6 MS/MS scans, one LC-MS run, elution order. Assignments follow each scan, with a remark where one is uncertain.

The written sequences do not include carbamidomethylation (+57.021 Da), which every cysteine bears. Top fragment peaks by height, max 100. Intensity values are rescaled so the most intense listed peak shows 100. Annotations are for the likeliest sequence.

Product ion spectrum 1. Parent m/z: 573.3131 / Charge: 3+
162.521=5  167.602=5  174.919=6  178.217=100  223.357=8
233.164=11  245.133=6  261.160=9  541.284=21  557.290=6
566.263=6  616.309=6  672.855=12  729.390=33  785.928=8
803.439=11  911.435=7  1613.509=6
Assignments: y9^2+ (616.309), y10^2+ +I (672.855), y11^2+ +L (729.390), y12^2+ +L (785.928), b2 +FL (261.160), a2 (233.164)
Proposed peptide: FLLINRK(gg)EEENAK (probable)
Residues the ladder does not order: N5-K13

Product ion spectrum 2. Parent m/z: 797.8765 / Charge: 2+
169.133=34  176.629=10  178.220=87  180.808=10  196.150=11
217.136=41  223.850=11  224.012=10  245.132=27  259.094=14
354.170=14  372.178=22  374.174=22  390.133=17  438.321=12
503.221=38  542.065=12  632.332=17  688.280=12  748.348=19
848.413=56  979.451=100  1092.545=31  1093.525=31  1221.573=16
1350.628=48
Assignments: y4 (632.332), y6 +SE (848.413), y7 +M (979.451), y8 +I (1092.545), y9 +E (1221.573), y10 +E (1350.628), b2 +LM (245.132), b3 +E (374.174), b4 +E (503.221), a2 (217.136), EE internal (259.094), EEI internal (372.178), MEE internal (390.133)
Proposed peptide: LMEEIMSEK(gg)ENK (probable); else LMEEIMSEKENK(gg) (unlikely)
The fragments leave the site open.
Residues the ladder does not order: L1-M2, S7-E8, K9-K12

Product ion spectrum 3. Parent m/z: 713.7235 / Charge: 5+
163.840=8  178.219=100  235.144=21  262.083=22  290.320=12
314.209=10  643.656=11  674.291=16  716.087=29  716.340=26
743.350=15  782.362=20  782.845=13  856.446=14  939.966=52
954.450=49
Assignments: y5 (674.291), y13^2+ (782.362), y24^3+ (954.450), b2 +TC (262.083)
Proposed peptide: TCMDPVPSCGKVCGK(gg)PLPCGSLDFIHTCEK (unlikely); else TCMDPVPSCGK(gg)VCGKPLPCGSLDFIHTCEK (unlikely)
The fragments leave the site open.

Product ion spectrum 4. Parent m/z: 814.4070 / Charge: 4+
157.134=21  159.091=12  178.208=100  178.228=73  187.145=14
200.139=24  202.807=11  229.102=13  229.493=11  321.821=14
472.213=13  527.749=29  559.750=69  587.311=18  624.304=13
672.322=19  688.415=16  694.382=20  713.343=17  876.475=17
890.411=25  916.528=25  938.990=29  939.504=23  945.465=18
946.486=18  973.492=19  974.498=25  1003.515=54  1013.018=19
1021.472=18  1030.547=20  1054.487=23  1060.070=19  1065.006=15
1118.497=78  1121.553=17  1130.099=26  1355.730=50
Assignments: y3 +CHR (472.213), y5 +SI (672.322), y7 +AM(ox) (890.411), y9 +PM (1118.497), y9^2+ (559.750), b9 (939.504), b11^2+ +PH (587.311), b13^2+ +IT (694.382), y9-CH4SO^2+ (527.749), b18-H2O^2+ (1003.515), b19-H2O^2+ (1060.070), a2 (200.139), immonium W (159.091)
Proposed peptide: NIGSNRPLSPHITIYSWSLPMAM(ox)SICHR (possible); else NIGSNRPLSPHITIYSWSLPM(ox)AMSICHR (unlikely)
The fragments leave the site open.

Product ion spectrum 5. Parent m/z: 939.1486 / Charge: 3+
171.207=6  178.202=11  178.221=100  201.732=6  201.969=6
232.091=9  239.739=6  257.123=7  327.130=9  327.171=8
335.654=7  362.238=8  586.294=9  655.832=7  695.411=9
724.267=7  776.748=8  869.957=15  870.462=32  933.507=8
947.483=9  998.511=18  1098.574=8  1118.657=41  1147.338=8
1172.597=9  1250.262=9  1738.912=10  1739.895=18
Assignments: y3 +SKK (362.238), y6 +SFV (695.411), y10 (1118.657), y15 (1738.912), y15^2+ (869.957), b3 +SGS (232.091), b4-H2O (327.171), AGQ internal (257.123), PND internal (327.130)
Proposed peptide: SGSLEFSIAGQPNDFFPVQVSFVSKK (possible)

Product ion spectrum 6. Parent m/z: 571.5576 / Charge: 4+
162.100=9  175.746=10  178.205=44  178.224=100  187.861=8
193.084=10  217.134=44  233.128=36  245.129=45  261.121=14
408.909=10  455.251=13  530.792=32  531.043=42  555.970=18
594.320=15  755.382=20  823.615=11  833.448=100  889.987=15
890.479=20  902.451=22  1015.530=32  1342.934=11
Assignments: y7 (755.382), y8 +F (902.451), y9 +L (1015.530), y15^2+ (833.448), y15^3+ (555.970), y16^2+ +L (889.987), y19^4+ +PPF (530.792), b2 +YP (261.121), a2 (233.128), y19^4+ 13C (531.043)
Proposed peptide: YPPFLPVAFHVLFASSHTPR (probable)
Residues the ladder does not order: P3-F4, P6-V11, A14-R20

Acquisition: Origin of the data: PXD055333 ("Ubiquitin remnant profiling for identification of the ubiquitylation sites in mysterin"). The biological material was derived from Homo sapiens. Recorded for this sample: strain: HEK293T; material: cells; genotype: mysterin RING finger and RZ finger mutant (H4014N/H4509A) overexpression; extract: K-ε-GG ubiquitin remnant peptide enrichment. Digestion was done with trypsin. Tandem mass spectra were obtained on Orbitrap Fusion Lumos by means of HCD fragmentation.